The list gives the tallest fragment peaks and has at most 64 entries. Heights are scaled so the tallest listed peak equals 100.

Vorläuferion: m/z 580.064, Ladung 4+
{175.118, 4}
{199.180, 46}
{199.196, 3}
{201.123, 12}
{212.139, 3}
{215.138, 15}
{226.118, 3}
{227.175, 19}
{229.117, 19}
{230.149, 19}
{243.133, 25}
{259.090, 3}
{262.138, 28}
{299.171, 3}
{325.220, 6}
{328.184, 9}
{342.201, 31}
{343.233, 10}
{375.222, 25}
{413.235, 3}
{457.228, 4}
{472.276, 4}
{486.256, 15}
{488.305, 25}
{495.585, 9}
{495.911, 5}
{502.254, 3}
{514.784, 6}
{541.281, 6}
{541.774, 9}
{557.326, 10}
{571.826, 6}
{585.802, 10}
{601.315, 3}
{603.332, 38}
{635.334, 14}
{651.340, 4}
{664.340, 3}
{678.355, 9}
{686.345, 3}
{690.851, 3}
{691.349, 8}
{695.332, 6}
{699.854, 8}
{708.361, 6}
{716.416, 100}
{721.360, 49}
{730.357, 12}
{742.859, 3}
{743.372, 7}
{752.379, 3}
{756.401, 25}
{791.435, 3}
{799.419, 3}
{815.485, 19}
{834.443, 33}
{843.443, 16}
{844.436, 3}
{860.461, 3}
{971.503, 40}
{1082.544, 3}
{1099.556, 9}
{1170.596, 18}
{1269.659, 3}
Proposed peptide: TKIEEELKGIC(cam)NSVLDILDK, almost certain
Elemental formula: C100H173N25O35S; Theoretical neutral mass: 2316.2247 Da; Matched intensity: 44%; Cleavages seen: 15 of 19; From protein: 14-3-3 protein epsilon (MEDL_53474, A0A8S3UF93); Protein's organism: Mytilus edulis; Observed mass: 2316.227 Da; Stretches of unproven order: T1-K2, K8-G9, I10-C11, D19-K20
Peak assignments:
- b2-H2O, 212.139
- b2, 230.149
- y2, 262.138
- b3-H2O, 325.220
- internal-VLD, 328.184
- internal-LDI, 342.201
- b3, 343.233
- y3, 375.222
- internal-DILD, 457.228
- b4, 472.276
- y4, 488.305
- b9^2, 514.784
- b5, 601.315
- y5, 603.332
- b11^2, 651.340
- b12-NH3^2, 699.854
- b12^2, 708.361
- y6, 716.416
- b6, 730.357
- y7, 815.485
- b7, 843.443
Another precursor seems to contribute: LILEVAQHLGENFVR (3+, m/z 579.99): y1 175.118, b2 227.175, y5 664.340, y6 721.360, y7 834.443, y8 971.503, y9 1099.556, y10 1170.596, y11 1269.659

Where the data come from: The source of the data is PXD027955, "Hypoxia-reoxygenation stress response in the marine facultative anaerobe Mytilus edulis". Organism: Mytilus edulis. Sample conditions: material: digestive gland mitochondria; extract: phosphoprotein enrichment; treatment: hypoxia-reoxygenation (10 min anoxia, 15 min reoxygenation). Proteins were subjected to digestion with trypsin. Acquired on Q Exactive.